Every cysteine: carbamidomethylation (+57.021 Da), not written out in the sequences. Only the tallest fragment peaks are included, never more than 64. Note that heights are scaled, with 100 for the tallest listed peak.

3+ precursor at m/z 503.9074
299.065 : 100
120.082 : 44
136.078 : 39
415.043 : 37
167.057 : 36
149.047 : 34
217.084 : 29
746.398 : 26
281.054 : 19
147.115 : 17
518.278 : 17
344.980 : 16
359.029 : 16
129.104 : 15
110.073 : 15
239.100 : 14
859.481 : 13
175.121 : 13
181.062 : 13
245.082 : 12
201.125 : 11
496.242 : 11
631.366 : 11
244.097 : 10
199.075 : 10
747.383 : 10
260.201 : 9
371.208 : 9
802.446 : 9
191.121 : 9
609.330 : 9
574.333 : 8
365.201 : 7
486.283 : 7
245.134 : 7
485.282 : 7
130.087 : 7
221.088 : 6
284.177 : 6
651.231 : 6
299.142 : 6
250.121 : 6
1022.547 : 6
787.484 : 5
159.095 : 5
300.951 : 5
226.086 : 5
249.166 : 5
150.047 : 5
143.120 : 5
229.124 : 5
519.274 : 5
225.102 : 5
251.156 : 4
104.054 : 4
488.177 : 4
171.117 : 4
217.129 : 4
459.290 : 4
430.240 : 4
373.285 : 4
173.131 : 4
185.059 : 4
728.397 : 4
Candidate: DEENYLDLFSHK
Match probability: 0.99
PTMs: none | Elemental formula: C67H96N16O24 | Monoisotopic mass: 1508.6783 Da | Source protein: KH domain-containing, RNA-binding, signal transduction-associated protein 1 (KHDRBS1, Q07666) | Residues: 141-152 | Observed mass: 1508.700 Da | Cleavage: one end was not made by the enzyme | Residues whose order the peaks leave open: D1-E2, E3-N4
Fragment annotation:
m/z 120.082: F immonium
m/z 136.078: Y immonium
m/z 217.084: a2
m/z 746.398: y6
m/z 147.115: y1
m/z 518.278: y4
m/z 129.104: y1-H2O
m/z 110.073: H immonium
m/z 859.481: y7
m/z 245.082: b2
m/z 631.366: y5
m/z 371.208: y3
m/z 130.087: y1-NH3
m/z 284.177: y2
m/z 651.231: b5
m/z 1022.547: y8
m/z 488.177: b4
m/z 430.240: y7^2
m/z 728.397: y6-H2O

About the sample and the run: Sample from Homo sapiens. Urea lysis, FASP trypsin digestion; nanoLC (EASY nLC 1200, 30 cm C18, 150 min gradient) on Q Exactive HF-X, data-dependent acquisition, HCD top 60. The sample: strain: HK-2; material: cells; treatment: sodium oxalate. Enzyme used for proteolysis: trypsin. Which fragmentation method? HCD.